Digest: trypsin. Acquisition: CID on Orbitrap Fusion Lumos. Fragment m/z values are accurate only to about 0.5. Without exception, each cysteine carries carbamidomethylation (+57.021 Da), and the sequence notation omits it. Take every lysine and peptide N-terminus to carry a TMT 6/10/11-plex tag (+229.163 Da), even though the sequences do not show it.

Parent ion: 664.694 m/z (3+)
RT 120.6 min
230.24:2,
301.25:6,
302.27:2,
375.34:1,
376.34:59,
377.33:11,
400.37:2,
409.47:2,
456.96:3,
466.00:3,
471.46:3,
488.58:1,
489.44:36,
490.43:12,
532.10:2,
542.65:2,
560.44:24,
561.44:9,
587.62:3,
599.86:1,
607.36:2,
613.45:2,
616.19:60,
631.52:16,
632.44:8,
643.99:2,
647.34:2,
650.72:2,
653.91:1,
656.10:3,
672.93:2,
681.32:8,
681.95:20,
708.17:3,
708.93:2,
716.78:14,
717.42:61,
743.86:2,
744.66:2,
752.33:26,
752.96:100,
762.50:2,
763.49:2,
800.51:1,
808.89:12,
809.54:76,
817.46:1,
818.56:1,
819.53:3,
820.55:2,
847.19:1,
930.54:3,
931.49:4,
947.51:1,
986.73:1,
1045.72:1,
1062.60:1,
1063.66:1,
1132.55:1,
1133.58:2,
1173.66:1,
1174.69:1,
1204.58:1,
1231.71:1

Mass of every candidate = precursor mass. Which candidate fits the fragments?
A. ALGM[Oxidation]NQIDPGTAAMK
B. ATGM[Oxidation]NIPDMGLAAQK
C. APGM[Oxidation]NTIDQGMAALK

Answer: C, APGM[Oxidation]NTIDQGMAALK. Number of matched b and y ions: 5 for A, 7 for B and 15 for C.

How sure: very strong
Annotation: 376.34 -> y1 | 489.44 -> y2 | 560.44 -> y3 | 631.52 -> y4 | 762.50 -> y5 | 819.53 -> y6 | 1062.60 -> y8 | 532.10 -> y8²⁺ | 301.25 -> b1 | 930.54 -> b7 | 1173.66 -> b9 | 587.62 -> b9²⁺ | 616.19 -> b10²⁺ | 681.32 -> b11²⁺ | 716.78 -> b12²⁺ | 752.33 -> b13²⁺ | 808.89 -> b14²⁺ | 471.46 -> y2-H2O | 456.96 -> b7-H2O²⁺ | 377.33 -> y1 13C | 490.43 -> y2 13C | 561.44 -> y3 13C | 632.44 -> y4 13C | 820.55 -> y6 13C | 1063.66 -> y8 13C